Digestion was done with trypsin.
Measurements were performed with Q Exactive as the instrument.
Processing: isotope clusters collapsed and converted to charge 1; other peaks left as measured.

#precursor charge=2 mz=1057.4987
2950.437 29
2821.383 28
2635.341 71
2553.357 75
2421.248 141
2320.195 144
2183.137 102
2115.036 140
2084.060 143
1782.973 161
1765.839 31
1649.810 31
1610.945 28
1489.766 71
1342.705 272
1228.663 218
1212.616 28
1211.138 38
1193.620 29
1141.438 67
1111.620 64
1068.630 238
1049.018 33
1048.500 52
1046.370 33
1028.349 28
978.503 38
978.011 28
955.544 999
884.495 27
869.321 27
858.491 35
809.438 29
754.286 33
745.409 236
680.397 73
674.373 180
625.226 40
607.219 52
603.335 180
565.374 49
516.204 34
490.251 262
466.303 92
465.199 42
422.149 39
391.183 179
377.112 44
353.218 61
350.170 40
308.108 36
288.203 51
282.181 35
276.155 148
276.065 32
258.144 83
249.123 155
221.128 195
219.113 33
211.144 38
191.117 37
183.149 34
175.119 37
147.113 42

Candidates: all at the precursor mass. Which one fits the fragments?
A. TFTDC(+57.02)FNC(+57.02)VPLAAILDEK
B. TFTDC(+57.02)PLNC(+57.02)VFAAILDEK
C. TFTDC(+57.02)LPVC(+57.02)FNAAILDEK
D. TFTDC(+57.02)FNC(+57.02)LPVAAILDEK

D: TFTDC(+57.02)FNC(+57.02)LPVAAILDEK.

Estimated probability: 99%
What each peak is:
| m/z | ion |
|---|---|
| 147.11 | y1 |
| 276.16 | y2 |
| 391.18 | y3 |
| 858.49 | y8 |
| 955.54 | y9 |
| 1068.63 | y10 |
| 1228.66 | y11 |
| 1342.71 | y12 |
| 1489.77 | y13 |
| 1649.81 | y14 |
| 249.12 | b2 |
| 350.17 | b3 |
| 465.20 | b4 |
| 625.23 | b5 |
| 1046.37 | b8 |
| 258.14 | y2-H2O |
| 607.22 | b5-H2O |
| 754.29 | b6-H2O |
| 869.32 | b7-NH3 |
| 1028.35 | b8-H2O |
| 1141.44 | b9-H2O |
| 221.13 | a2 |
| 1048.50 | prec-H2O++ |
| 183.15 | LP-CO internal |
| 211.14 | LP internal |
| 276.07 | DC(+57.02) internal |
| 308.11 | C(+57.02)F internal |
| 377.11 | TDC(+57.02) internal |
| 422.15 | C(+57.02)FN internal |
| 565.37 | PVAAIL internal |